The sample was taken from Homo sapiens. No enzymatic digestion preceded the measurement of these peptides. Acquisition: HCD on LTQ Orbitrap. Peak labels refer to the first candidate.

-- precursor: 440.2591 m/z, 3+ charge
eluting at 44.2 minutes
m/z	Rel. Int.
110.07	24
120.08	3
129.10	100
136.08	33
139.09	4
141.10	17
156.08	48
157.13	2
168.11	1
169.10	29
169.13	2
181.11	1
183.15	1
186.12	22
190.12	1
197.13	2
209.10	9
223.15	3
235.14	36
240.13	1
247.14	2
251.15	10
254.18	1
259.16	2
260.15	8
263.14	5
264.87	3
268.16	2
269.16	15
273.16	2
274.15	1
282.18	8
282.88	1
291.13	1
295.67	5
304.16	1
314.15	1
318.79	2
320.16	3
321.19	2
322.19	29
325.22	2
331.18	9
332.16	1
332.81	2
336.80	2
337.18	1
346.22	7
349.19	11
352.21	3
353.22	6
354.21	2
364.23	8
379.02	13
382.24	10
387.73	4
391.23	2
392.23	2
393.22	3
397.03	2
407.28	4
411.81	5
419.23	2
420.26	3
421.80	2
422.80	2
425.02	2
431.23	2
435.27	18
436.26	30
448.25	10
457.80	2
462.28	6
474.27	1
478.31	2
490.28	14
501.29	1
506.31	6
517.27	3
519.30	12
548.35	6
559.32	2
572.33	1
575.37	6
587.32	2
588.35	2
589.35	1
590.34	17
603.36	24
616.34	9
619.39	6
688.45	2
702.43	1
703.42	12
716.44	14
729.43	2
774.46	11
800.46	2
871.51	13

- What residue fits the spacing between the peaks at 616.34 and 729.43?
  The observed gap, 113.09, agrees with the residue mass of leucine or isoleucine (L/I), 113.08.

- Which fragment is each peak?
  156.08 y1+; 269.16 y2+; 382.24 y3+; 519.30 y4+; 260.15 y4++; 590.34 y5+; 295.67 y5++; 703.42 y6+; 352.21 y6++; 774.46 y7+; 387.73 y7++; 871.51 y8+; 436.26 y8++; 186.12 b2+; 349.19 b3+; 448.25 b4+; 273.16 b5++; 616.34 b6+; 729.43 b7+; 800.46 b8+; 251.15 y2-H2O+; 364.23 y3-H2O+; 501.29 y4-H2O+; 168.11 b2-H2O+; 169.10 b2-NH3+; 331.18 b3-H2O+; 332.16 b3-NH3+; 431.23 b4-NH3+; 321.19 a3+; 420.26 a4+; 169.13 internal VP-CO; 181.11 internal AH-CO; 197.13 internal VP; 209.10 internal AH; 235.14 internal YV-CO; 263.14 internal YV; 268.16 internal VPA; 282.18 internal PAI; 322.19 internal IAH; 353.22 internal PAIA; 391.23 internal KYV; 393.22 internal AIAH; 435.27 internal IAHL; 490.28 internal PAIAH; 603.36 internal PAIAHL; 110.07 immonium H; 136.08 immonium Y

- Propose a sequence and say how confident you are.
  GKYVPAIAHLIH, 0.99